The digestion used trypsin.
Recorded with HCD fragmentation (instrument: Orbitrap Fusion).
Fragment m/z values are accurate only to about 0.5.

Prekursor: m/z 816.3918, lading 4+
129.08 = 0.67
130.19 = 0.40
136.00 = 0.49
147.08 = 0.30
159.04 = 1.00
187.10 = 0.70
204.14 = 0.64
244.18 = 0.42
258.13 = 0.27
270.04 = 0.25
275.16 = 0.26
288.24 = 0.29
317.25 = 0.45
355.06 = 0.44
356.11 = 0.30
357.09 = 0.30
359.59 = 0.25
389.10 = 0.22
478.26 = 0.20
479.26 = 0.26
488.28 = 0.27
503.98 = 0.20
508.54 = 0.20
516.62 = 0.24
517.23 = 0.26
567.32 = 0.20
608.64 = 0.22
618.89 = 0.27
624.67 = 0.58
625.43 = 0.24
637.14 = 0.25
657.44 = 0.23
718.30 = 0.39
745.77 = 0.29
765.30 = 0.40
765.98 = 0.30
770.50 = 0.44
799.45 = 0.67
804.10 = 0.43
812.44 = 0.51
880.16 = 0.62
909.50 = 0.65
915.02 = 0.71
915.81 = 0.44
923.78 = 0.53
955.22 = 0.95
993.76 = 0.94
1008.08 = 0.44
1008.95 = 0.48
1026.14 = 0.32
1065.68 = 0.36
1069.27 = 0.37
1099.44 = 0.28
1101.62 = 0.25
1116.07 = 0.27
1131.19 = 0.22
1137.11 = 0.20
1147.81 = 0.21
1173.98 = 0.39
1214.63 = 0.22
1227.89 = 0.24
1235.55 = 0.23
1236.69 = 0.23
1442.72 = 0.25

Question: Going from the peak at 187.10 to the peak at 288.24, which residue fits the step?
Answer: Gap of 101.14 observed, consistent with residue mass 101.05 for threonine (T).

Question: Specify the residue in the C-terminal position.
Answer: The residue is lysine (K).

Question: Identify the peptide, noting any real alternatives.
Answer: SVTIHDQHNTDWADLSSQFYLRESDIGK
Conf.: very strong, 99%

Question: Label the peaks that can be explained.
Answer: 147.08 [y1]; 204.14 [y2]; 317.25 [y3]; 1442.72 [y12]; 915.02 [y16^2]; 1008.08 [y17^2]; 1065.68 [y18^2]; 1116.07 [y19^2]; 187.10 [b2]; 288.24 [b3]; 517.23 [b9^2]; 567.32 [b10^2]; 624.67 [b11^2]; 718.30 [b12^2]; 1173.98 [b20^2]; 129.08 [y1-H2O]; 270.04 [b3-H2O or b5^2]; 136.00 [imm. Y]; 159.04 [imm. W]

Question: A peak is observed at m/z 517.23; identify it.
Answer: The annotation at m/z 517.23 is b9^2, which stands for the first 9 residues (SVTIHDQHN), charge 2+.